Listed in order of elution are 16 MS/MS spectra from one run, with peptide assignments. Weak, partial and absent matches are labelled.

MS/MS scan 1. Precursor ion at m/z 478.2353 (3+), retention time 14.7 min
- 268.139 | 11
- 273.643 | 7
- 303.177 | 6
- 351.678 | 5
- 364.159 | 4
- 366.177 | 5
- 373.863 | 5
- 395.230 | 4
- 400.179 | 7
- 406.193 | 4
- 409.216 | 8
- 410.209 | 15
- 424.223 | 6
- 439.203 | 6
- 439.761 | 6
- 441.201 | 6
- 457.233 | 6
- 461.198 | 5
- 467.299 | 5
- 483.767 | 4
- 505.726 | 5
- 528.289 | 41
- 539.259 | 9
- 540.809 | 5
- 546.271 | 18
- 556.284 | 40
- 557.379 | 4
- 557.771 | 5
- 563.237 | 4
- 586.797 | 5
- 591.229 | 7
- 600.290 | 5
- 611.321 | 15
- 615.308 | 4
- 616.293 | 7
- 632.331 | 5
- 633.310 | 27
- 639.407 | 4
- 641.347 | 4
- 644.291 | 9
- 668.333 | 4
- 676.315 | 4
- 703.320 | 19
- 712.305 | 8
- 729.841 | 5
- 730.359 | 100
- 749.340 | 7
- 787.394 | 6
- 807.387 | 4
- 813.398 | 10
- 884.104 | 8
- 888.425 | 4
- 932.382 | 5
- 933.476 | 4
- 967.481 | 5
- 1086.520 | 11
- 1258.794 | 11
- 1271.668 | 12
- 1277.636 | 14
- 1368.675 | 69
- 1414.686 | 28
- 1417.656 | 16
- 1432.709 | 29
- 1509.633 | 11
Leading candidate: QRN(+0.98)GVM(+15.99)PSHFSR (confidence 80%); or none of these (confidence 20%)
Peak annotations:
| m/z | ion |
|---|---|
| 409.216 | y3 |
| 273.643 | y4^2 |
| 633.310 | y5 |
| 730.359 | y6 |
| 439.203 | y7^2 |
| 556.284 | b5 |
| 703.320 | b6 |
| 813.398 | y7-64 |
| 268.139 | b2-17 |
| 539.259 | b5-17 |
| 528.289 | a5 |

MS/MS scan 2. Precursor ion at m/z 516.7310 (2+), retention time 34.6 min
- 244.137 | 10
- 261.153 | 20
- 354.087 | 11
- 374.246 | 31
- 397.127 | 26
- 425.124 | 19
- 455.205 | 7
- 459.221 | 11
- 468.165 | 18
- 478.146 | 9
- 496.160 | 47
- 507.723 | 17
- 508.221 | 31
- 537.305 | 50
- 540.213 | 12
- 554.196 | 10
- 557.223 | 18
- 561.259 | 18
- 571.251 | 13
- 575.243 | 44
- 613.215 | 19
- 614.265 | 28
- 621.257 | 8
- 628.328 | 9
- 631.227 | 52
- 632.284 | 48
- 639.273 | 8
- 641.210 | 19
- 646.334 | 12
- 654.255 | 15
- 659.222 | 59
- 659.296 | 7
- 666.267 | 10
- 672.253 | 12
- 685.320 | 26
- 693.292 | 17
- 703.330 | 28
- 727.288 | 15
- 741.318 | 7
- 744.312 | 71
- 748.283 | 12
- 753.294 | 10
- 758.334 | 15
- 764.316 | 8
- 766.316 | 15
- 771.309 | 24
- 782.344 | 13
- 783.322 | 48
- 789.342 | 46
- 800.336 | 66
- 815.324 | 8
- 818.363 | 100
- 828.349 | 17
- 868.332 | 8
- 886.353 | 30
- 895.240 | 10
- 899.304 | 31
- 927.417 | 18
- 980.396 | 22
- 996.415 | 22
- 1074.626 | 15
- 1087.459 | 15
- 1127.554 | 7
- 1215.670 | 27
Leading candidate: DVDAAYLNK + an aluminium ion in place of three protons (+23.958 Da) (site open) (confidence 90%)
Peak annotations:
| m/z | ion |
|---|---|
| 261.153 | y2 |
| 374.246 | y3 |
| 537.305 | y4 |
| 818.363 | y7 |
| 459.221 | y8^2 |
| 354.087 | b3 |
| 425.124 | b4 |
| 496.160 | b5 |
| 659.222 | b6 |
| 886.353 | b8 |
| 800.336 | y7-18 |
| 478.146 | b5-18 |
| 641.210 | b6-18 |
| 868.332 | b8-18 |
| 397.127 | a4 |
| 468.165 | a5 |
| 631.227 | a6 |
| 507.723 | prec-18^2 |
| 508.221 | prec-17^2 |

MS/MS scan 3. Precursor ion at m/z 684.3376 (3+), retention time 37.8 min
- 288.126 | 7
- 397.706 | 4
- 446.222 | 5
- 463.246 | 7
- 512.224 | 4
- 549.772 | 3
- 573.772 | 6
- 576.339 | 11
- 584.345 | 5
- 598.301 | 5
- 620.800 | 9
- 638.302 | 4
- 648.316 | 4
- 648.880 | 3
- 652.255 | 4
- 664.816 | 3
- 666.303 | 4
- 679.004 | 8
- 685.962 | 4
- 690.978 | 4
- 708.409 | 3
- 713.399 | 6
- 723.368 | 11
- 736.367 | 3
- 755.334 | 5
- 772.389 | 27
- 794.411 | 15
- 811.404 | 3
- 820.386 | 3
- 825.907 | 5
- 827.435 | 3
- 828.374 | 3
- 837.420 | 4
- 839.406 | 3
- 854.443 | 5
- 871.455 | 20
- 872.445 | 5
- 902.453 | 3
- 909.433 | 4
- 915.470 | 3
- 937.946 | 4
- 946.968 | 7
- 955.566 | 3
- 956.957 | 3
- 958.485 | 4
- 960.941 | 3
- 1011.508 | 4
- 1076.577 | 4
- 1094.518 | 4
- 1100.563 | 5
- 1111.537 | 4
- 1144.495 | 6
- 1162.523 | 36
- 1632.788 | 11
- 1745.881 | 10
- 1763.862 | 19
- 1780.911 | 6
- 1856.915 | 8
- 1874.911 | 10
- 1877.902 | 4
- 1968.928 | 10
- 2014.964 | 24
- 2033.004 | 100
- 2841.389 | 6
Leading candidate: SAELNKEVSTN(-17.03)TAM(+15.99)IQTSK (confidence 70%); or none of these (confidence 30%)
Peak annotations:
| m/z | ion |
|---|---|
| 463.246 | y4 |
| 576.339 | y5 |
| 723.368 | y6 |
| 794.411 | y7 |
| 397.706 | y7^2 |
| 825.907 | y15^2 |
| 1763.862 | y16 |
| 946.968 | y17^2 |
| 772.389 | b7 |
| 871.455 | b8 |
| 958.485 | b9 |
| 664.816 | b13^2 |
| 909.433 | b17^2 |
| 446.222 | y4-17 |
| 1162.523 | y11-18 |
| 1632.788 | y15-18 |
| 1745.881 | y16-18 |
| 1874.911 | y17-18 |
| 937.946 | y17-18^2 |
| 620.800 | b12-17^2 |

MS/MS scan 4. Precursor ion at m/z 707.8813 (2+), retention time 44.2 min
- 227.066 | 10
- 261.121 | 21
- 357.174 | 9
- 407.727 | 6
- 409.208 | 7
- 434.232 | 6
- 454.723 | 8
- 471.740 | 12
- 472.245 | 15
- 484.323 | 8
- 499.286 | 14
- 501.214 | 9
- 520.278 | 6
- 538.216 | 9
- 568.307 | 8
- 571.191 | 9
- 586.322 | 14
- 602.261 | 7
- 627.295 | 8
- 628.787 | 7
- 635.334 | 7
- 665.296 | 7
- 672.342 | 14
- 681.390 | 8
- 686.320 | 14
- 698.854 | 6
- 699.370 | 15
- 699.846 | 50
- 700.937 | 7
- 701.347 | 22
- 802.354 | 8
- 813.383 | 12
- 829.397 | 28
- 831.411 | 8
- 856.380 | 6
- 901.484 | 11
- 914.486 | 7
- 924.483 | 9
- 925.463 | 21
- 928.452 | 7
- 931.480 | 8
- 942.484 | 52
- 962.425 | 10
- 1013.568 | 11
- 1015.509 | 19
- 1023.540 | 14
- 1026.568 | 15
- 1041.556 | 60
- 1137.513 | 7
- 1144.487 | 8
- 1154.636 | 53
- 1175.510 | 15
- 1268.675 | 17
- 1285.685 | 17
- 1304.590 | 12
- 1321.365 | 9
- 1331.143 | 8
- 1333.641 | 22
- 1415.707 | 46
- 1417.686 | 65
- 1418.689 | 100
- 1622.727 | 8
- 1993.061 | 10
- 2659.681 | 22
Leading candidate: LKQESDQLVLNQ (confidence 99%)
Explained intensity: 35% | Specificity: one end was not made by the enzyme
Peak annotations:
| m/z | ion |
|---|---|
| 261.121 | y2 |
| 499.286 | b4 |
| 586.322 | b5 |
| 701.347 | b6 |
| 829.397 | b7 |
| 942.484 | b8 |
| 471.740 | b8^2 |
| 1041.556 | b9 |
| 1154.636 | b10 |
| 1268.675 | b11 |
| 357.174 | y3-17 |
| 568.307 | b5-18 |
| 924.483 | b8-18 |
| 925.463 | b8-17 |
| 1023.540 | b9-18 |
| 914.486 | a8 |
| 699.370 | prec-17^2 |

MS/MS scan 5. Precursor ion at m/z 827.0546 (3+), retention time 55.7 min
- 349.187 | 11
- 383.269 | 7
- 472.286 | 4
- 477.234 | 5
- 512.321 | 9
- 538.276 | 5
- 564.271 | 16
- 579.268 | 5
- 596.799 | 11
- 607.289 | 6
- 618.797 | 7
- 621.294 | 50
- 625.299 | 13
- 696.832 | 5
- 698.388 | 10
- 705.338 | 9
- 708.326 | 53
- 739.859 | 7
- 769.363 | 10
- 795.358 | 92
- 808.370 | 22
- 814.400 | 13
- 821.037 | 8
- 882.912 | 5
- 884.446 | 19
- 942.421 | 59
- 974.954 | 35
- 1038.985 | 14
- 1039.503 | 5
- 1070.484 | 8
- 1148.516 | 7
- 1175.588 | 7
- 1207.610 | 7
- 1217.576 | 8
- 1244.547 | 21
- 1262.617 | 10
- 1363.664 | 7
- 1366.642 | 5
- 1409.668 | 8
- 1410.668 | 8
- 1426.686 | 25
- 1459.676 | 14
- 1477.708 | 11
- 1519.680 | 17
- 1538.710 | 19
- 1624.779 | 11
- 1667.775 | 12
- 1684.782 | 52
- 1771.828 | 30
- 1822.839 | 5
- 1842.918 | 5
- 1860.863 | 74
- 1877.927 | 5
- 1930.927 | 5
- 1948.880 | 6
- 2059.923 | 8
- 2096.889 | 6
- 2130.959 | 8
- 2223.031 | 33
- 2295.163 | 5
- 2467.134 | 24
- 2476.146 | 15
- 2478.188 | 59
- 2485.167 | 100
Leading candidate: no peptide assigned

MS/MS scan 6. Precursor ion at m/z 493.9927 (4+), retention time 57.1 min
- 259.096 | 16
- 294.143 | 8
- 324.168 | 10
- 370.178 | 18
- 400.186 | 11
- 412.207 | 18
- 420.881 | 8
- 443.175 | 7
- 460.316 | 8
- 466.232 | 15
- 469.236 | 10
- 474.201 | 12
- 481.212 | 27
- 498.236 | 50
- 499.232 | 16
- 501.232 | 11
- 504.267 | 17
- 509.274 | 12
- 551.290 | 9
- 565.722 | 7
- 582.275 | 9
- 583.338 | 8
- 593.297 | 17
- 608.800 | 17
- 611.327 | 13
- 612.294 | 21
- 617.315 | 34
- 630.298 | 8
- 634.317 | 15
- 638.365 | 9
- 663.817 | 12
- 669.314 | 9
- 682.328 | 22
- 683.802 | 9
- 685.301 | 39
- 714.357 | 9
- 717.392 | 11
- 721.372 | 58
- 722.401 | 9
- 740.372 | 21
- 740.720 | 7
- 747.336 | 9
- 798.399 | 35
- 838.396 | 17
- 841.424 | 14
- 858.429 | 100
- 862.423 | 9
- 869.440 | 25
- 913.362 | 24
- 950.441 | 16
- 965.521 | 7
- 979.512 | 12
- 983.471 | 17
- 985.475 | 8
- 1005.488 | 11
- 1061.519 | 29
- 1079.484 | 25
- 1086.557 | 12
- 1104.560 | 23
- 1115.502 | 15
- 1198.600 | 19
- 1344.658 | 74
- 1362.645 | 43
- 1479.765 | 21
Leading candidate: GAT(-18.01)ASQLEEVFHSEKETK (confidence 20%); or GATAS(-18.01)QLEEVFHSEKETK (confidence 10%); or GATASQLE(-18.01)EVFHSEKETK (confidence 5%); or none of these (confidence 65%)
Peak annotations, taking the likeliest candidate:
| m/z | ion |
|---|---|
| 721.372 | y6 |
| 858.429 | y7 |
| 1005.488 | y8 |
| 1104.560 | y9 |
| 617.315 | y10^2 |
| 1362.645 | y11 |
| 370.178 | b5 |
| 498.236 | b6 |
| 740.372 | b8 |
| 1086.557 | y9-18 |
| 608.800 | y10-17^2 |
| 1344.658 | y11-18 |
| 481.212 | b6-17 |
| 593.297 | b7-18 |
| 950.441 | b10-18 |

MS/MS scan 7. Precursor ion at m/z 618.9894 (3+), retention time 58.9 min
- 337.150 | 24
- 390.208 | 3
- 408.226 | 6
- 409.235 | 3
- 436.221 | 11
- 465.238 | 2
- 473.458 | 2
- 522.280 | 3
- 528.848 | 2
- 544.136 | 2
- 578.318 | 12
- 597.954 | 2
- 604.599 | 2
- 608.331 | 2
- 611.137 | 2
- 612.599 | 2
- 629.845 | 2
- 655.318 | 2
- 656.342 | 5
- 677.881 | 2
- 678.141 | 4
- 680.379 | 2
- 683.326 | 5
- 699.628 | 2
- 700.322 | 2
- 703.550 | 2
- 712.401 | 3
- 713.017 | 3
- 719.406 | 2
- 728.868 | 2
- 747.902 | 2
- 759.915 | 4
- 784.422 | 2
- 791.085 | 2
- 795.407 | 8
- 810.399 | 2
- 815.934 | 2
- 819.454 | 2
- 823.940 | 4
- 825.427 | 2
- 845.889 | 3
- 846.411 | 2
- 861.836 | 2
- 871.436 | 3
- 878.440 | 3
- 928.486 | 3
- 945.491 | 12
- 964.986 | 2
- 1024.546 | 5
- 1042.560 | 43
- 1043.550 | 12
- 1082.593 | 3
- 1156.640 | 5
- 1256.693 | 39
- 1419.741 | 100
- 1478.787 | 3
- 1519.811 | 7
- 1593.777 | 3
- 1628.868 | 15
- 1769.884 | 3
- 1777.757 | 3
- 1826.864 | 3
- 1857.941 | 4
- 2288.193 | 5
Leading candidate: (-18.01)-EPQVYTLPPSRDELTK (confidence 40%); or none of these (confidence 60%)
Peak annotations:
| m/z | ion |
|---|---|
| 945.491 | y8 |
| 1042.560 | y9 |
| 578.318 | y10^2 |
| 1256.693 | y11 |
| 1419.741 | y12 |
| 759.915 | y13^2 |
| 823.940 | y14^2 |
| 337.150 | b3 |
| 436.221 | b4 |
| 700.322 | b6 |
| 928.486 | y8-17 |
| 1024.546 | y9-18 |
| 1628.868 | y14-18 |
| 795.407 | b7-18 |
| 846.411 | b15-17^2 |
| 408.226 | a4 |

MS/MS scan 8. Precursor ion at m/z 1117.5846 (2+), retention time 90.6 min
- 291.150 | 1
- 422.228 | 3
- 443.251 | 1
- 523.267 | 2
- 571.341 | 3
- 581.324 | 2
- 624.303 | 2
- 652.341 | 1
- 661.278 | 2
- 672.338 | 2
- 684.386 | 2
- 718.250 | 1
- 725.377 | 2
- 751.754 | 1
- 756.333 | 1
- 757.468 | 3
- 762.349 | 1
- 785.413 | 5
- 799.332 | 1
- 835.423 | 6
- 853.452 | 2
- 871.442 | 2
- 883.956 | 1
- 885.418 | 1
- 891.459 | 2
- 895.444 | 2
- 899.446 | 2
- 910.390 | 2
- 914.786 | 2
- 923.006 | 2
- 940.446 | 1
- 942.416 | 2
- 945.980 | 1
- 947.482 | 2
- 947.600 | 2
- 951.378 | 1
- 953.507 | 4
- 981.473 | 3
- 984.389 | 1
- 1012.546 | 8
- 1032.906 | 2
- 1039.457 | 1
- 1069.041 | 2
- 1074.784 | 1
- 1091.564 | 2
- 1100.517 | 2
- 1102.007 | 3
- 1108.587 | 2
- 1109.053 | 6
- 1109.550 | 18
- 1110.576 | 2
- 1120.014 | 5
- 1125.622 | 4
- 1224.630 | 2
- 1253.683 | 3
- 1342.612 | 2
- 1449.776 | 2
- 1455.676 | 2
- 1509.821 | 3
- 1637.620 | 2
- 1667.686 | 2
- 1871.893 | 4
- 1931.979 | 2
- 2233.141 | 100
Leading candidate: VLETK(+27.99)WNLLQQQTTTTSSK (confidence 65%); or (+27.99)-VLETKWNLLQQQTTTTSSK (confidence 15%); or none of these (confidence 20%)
Peak annotations, taking the likeliest candidate:
| m/z | ion |
|---|---|
| 422.228 | y4 |
| 523.267 | y5 |
| 725.377 | y7 |
| 981.473 | y9 |
| 1109.550 | y10 |
| 1449.776 | y13 |
| 443.251 | b4 |
| 785.413 | b6 |
| 899.446 | b7 |
| 1012.546 | b8 |
| 1125.622 | b9 |
| 1253.683 | b10 |
| 1509.821 | b12 |
| 835.423 | y8-18 |
| 581.324 | b5-18 |
| 1108.587 | prec-18^2 |
| 1109.053 | prec-17^2 |

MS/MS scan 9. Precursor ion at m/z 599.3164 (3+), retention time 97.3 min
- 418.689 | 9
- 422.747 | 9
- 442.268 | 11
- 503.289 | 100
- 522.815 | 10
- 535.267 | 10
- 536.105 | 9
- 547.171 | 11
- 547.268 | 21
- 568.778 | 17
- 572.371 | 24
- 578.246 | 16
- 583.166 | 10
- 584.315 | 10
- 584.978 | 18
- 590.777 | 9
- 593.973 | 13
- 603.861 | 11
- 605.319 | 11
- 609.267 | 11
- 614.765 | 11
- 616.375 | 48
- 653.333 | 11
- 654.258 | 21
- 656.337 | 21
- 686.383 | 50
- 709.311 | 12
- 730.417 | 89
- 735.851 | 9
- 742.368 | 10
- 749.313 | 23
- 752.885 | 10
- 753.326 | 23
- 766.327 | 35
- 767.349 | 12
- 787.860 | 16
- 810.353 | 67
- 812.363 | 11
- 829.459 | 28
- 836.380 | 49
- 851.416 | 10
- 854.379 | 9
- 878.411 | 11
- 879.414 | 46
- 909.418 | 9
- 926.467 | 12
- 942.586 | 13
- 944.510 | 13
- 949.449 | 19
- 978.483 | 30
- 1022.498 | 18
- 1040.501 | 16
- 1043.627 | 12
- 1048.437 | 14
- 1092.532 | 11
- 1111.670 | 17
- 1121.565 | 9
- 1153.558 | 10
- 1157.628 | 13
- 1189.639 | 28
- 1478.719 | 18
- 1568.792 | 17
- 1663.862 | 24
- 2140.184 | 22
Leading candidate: TKGVDEVTIVNILTNR with an aluminium ion in place of three protons (+23.958 Da) (unlocalised) (confidence 40%); or none of these (confidence 60%)
Peak annotations:
| m/z | ion |
|---|---|
| 503.289 | y4 |
| 616.375 | y5 |
| 730.417 | y6 |
| 942.586 | y8 |
| 1043.627 | y9 |
| 654.258 | b6 |
| 753.326 | b7 |
| 854.379 | b8 |
| 836.380 | b8-18 |
| 418.689 | b8-18^2 |
| 949.449 | b9-18 |

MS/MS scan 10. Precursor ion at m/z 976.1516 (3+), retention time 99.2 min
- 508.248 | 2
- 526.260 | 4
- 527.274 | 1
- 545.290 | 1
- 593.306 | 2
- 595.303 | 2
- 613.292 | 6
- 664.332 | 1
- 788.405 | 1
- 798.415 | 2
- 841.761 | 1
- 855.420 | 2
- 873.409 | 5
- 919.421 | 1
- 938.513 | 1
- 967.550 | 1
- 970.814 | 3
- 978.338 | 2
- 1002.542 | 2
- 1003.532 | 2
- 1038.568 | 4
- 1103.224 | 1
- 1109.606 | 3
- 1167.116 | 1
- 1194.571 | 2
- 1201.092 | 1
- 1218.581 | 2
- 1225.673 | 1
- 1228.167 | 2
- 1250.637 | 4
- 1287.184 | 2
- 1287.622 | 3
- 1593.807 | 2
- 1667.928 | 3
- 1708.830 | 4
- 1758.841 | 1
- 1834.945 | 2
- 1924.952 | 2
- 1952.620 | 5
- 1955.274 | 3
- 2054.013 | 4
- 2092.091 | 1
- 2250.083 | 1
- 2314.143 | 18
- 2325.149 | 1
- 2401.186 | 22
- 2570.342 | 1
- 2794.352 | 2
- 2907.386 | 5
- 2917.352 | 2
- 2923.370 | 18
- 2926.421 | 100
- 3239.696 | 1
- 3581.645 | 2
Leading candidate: GGPGSAVSPYPTFNPSSDVAALHK(+27.99)AIMVK (confidence 20%); or GGPGSAVSPYPTFNPSSDVAALHKAIMVK(+27.99) (confidence 5%); or none of these (confidence 75%)
Peak annotations, taking the likeliest candidate:
| m/z | ion |
|---|---|
| 2401.186 | y22 |
| 1201.092 | y22^2 |
| 1250.637 | y23^2 |
| 526.260 | b7 |
| 613.292 | b8 |
| 873.409 | b10 |
| 1218.581 | b13 |
| 508.248 | b7-18 |

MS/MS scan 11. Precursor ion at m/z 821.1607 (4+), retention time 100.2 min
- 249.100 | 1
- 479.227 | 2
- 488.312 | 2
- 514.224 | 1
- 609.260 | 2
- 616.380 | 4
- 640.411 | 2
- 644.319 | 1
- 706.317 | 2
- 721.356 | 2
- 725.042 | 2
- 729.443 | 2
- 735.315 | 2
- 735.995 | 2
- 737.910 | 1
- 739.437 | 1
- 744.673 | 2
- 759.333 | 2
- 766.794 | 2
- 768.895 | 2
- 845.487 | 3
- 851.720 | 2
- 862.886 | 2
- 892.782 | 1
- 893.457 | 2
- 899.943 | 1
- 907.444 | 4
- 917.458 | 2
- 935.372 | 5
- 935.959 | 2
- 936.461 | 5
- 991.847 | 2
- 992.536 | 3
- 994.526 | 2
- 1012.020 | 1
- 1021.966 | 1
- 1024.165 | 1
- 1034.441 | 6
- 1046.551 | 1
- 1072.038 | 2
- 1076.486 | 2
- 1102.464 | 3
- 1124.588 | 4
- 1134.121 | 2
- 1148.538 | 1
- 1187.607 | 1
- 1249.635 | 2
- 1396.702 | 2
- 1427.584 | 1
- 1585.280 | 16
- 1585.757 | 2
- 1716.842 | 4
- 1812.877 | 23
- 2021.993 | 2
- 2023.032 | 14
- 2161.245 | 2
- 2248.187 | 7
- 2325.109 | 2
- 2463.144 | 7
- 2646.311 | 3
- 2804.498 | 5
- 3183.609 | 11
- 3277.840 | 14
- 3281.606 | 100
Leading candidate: LPS(+79.97)VEEAEVPKPLPPASKDEDEDIQSILR (confidence 75%); or none of these (confidence 25%)
Peak annotations:
| m/z | ion |
|---|---|
| 488.312 | y4 |
| 616.380 | y5 |
| 1812.877 | y16 |
| 2023.032 | y18 |
| 1012.020 | y18^2 |
| 2248.187 | y20 |
| 1124.588 | y20^2 |
| 892.782 | y24^3 |
| 935.372 | b8 |
| 1034.441 | b9 |
| 851.720 | b23^3 |
| 936.461 | b9-98 |
| 1716.842 | b16-18 |
| 3281.606 | prec |

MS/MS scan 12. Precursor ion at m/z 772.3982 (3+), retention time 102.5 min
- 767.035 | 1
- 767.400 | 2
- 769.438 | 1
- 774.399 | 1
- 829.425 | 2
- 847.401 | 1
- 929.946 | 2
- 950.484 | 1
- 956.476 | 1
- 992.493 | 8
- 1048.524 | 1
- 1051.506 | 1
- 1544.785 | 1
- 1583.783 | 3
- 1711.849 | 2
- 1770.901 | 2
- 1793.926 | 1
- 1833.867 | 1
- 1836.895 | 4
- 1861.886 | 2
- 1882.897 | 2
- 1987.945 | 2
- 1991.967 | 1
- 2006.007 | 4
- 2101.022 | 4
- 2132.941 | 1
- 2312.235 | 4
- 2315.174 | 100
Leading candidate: SAEKEISLW(+3.99)FKPEELVDYK (confidence 40%); or none of these (confidence 60%)
Peak annotations:
| m/z | ion |
|---|---|
| 992.493 | y8 |
| 829.425 | y13^2 |
| 1770.901 | y14 |
| 950.484 | y15^2 |
| 1048.524 | b9 |
| 2006.007 | b17 |
| 2315.174 | prec |

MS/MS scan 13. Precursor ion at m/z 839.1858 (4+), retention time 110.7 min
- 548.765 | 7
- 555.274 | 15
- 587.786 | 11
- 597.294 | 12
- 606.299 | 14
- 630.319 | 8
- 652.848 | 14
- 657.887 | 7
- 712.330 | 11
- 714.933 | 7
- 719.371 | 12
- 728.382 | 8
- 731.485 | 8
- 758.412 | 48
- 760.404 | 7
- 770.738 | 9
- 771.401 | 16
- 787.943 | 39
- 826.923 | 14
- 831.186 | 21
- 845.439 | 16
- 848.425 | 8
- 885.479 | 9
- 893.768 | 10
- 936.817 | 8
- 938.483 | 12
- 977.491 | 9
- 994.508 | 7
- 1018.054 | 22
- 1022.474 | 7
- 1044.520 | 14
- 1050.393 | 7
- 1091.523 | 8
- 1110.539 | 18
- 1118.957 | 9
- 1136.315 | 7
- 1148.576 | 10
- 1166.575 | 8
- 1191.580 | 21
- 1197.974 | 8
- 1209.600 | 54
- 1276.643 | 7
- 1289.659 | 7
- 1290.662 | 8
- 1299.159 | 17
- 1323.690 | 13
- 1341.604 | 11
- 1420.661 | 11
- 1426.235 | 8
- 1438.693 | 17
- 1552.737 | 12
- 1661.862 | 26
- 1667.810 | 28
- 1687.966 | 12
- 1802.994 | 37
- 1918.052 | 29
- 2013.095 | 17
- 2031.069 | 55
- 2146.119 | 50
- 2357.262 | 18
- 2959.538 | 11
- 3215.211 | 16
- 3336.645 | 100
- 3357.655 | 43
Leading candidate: IITHPNFNGNTLDNDIM(+15.99)LIK(+27.99)LSSPATLNSR (confidence 20%); or IITHPNFNGNTLDNDIM(+15.99)LIKLS(+27.99)SPATLNSR (confidence 15%); or none of these (confidence 65%)
Peak annotations, taking the likeliest candidate:
| m/z | ion |
|---|---|
| 758.412 | y7 |
| 845.439 | y8 |
| 657.887 | y12^2 |
| 787.943 | y14^2 |
| 1687.966 | y15 |
| 1802.994 | y16 |
| 994.508 | b9 |
| 1209.600 | b11 |
| 719.371 | b13^2 |
| 977.491 | b9-17 |
| 1091.523 | b10-17 |
| 1191.580 | b11-18 |
| 652.848 | b12-18^2 |
| 1420.661 | b13-17 |
| 1289.659 | b23-18^2 |

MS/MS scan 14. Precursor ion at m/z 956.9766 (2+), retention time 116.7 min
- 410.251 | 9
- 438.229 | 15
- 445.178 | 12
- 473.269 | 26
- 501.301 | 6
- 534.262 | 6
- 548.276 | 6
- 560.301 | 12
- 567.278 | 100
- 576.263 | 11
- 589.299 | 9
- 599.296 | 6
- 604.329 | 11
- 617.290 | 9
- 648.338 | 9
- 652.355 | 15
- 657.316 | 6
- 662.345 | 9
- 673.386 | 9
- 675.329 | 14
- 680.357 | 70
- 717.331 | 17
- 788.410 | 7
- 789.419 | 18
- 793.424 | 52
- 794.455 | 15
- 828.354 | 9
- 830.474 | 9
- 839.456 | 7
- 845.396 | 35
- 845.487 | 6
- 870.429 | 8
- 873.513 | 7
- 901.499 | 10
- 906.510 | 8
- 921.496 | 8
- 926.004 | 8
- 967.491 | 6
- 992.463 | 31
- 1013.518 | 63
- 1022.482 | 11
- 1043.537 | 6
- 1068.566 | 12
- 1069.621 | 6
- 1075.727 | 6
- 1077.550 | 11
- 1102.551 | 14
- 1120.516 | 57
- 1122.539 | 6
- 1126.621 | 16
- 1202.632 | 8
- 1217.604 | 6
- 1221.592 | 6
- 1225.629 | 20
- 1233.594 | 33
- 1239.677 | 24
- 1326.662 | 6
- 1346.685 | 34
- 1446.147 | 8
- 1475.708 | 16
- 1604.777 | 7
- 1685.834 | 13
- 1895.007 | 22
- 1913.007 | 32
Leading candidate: (-18.01)-EVVQEILQFQEDPQTK (confidence 75%); or none of these (confidence 25%)
Peak annotations:
| m/z | ion |
|---|---|
| 473.269 | y4 |
| 717.331 | y6 |
| 845.396 | y7 |
| 992.463 | y8 |
| 1120.516 | y9 |
| 1233.594 | y10 |
| 1346.685 | y11 |
| 1475.708 | y12 |
| 438.229 | b4 |
| 567.278 | b5 |
| 680.357 | b6 |
| 921.496 | b8 |
| 1068.566 | b9 |
| 1685.834 | y14-17 |
| 662.345 | b6-18 |

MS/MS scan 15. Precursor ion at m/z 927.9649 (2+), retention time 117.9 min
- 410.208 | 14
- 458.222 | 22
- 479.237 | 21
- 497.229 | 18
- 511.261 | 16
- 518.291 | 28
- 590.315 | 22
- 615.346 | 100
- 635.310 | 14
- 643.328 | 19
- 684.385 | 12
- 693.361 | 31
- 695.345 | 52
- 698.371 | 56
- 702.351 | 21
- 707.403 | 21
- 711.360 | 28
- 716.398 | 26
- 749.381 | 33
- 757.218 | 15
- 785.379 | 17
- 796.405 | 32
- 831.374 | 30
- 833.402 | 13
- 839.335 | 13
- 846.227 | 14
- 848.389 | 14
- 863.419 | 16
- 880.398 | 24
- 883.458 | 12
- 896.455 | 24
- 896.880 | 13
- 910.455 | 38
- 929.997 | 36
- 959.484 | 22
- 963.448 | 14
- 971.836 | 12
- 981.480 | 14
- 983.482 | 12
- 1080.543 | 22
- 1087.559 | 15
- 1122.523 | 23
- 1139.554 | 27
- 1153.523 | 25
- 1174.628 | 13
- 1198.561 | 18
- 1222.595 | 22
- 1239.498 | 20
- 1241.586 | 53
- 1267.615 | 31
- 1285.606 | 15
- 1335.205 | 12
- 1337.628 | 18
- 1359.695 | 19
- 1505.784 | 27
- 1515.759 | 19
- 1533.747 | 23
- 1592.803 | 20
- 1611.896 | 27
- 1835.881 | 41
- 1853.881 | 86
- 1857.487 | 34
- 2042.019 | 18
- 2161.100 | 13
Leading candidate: VFYSITGQGADTPPVGVF (confidence 90%)
Explained intensity: 28% | Specificity: one end was not made by the enzyme
Peak annotations:
| m/z | ion |
|---|---|
| 518.291 | y5 |
| 615.346 | y6 |
| 716.398 | y7 |
| 959.484 | y10 |
| 1087.559 | y11 |
| 410.208 | b3 |
| 711.360 | b6 |
| 896.455 | b8 |
| 1139.554 | b11 |
| 1337.628 | b13 |
| 1533.747 | b15 |
| 479.237 | b4-18 |
| 693.361 | b6-18 |
| 1122.523 | b11-17 |
| 1222.595 | b12-18 |
| 1515.759 | b15-18 |

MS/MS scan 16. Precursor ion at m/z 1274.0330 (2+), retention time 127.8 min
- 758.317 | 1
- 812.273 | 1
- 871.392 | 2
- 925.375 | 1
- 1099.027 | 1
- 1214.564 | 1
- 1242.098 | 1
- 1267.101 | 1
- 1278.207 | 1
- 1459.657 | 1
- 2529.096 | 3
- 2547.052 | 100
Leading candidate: S(+79.97)PSQDFSFIEDTEILDSAM(+15.99)YR (confidence 30%); or SPSQDFS(+79.97)FIEDTEILDSAM(+15.99)YR (confidence 10%); or SPS(+79.97)QDFSFIEDTEILDSAM(+15.99)YR (confidence 5%); or none of these (confidence 55%)
Peak annotations, taking the likeliest candidate:
| m/z | ion |
|---|---|
| 758.317 | y6 |
| 871.392 | y7 |
| 1214.564 | y10 |
| 2547.052 | prec |

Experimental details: Sample from Homo sapiens. The study examines protein persulfidation and total proteome changes in esophageal epithelium across healthy squamous, reflux-exposed (GERD) and metaplastic (Barrett's esophagus) tissue from patients. Experimental models altering hydrogen sulfide levels are also used. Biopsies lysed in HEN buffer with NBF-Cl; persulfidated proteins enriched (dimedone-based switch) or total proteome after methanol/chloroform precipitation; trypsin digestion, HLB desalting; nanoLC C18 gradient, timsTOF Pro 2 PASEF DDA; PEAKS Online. Experimental condition: material: esophageal biopsy. The protease used was trypsin. The experiment used timsTOF Pro 2 as its mass spectrometer.